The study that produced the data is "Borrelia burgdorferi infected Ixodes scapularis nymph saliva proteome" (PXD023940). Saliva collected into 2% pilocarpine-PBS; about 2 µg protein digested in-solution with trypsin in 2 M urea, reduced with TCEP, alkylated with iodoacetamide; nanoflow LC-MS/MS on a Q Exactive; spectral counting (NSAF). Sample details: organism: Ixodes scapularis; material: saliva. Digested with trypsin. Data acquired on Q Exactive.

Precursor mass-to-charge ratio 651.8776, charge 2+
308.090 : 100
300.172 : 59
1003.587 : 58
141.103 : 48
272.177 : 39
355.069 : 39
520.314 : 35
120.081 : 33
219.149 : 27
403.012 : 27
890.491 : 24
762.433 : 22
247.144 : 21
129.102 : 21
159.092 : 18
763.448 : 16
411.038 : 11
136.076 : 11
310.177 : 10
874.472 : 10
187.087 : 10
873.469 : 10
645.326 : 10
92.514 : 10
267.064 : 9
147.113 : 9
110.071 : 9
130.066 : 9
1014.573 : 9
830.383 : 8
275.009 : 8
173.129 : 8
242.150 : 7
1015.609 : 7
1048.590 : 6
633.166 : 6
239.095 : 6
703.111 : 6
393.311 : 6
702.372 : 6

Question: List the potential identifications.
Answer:
- LWLQLEPLYK | very high

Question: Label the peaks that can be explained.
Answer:
  300.172 b2
  1003.587 y8
  272.177 a2
  520.314 y4
  890.491 y7
  129.102 y1-H2O
  159.092 immonium W
  136.076 immonium Y
  310.177 y2
  874.472 y7-NH3 isotope
  873.469 y7-NH3
  147.113 y1

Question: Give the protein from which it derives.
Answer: Angiotensin-converting enzyme (A0A4D5RPS5, Ixodes scapularis), residues 248 to 257.

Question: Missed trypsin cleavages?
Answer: Zero missed sites.

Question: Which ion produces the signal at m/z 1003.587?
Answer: m/z 1003.587 = y8; the last 8 residues (LQLEPLYK), charge 1+.